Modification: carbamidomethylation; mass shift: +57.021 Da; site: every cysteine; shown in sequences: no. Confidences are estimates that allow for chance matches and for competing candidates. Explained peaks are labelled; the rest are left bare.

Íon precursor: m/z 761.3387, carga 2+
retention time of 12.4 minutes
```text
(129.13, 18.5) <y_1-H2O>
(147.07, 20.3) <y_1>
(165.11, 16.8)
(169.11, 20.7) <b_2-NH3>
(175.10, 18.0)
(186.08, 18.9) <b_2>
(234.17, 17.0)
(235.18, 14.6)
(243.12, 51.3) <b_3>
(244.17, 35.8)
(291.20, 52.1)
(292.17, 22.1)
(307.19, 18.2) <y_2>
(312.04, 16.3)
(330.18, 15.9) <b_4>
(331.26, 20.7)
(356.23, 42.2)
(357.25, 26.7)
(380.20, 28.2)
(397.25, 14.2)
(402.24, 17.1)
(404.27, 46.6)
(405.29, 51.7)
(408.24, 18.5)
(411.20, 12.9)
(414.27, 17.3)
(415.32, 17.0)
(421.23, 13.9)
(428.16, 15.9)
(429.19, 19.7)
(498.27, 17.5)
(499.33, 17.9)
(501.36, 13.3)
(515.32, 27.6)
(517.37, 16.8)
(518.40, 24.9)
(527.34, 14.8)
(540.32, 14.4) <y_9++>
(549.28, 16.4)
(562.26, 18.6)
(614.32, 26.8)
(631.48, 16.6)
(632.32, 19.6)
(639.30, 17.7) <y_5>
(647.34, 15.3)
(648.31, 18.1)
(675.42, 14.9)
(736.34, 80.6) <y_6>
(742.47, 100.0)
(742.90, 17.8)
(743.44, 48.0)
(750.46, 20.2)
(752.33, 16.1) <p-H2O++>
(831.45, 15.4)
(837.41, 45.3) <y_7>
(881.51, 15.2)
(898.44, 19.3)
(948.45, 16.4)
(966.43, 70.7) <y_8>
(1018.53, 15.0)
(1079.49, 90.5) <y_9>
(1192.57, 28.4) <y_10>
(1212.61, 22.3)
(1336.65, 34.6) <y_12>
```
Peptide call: GQGSIIETPCGDCK
Chance of being right: 0.99
Precursor error: +1.9 ppm
Explained intensity: 33%
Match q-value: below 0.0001
Source protein: Chaperone protein DnaJ (Nmar_0097, A9A136)
Residues: 202-215
Organism: Nitrosopumilus maritimus
Precursor neutral mass: 1520.663 Da

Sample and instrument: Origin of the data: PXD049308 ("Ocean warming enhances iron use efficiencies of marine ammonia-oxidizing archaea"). The sample was taken from Nitrosopumilus maritimus SCM1. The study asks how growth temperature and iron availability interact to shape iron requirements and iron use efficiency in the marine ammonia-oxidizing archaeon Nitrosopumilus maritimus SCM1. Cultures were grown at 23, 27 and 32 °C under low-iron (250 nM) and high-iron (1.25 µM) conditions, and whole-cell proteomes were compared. The sample: strain: SCM1; material: whole cells; medium: trace metal clean medium with 1 mM ammonia. Digestion: trypsin. The instrument was Orbitrap Fusion. MS2 resolution: low (0.5 m/z tolerance).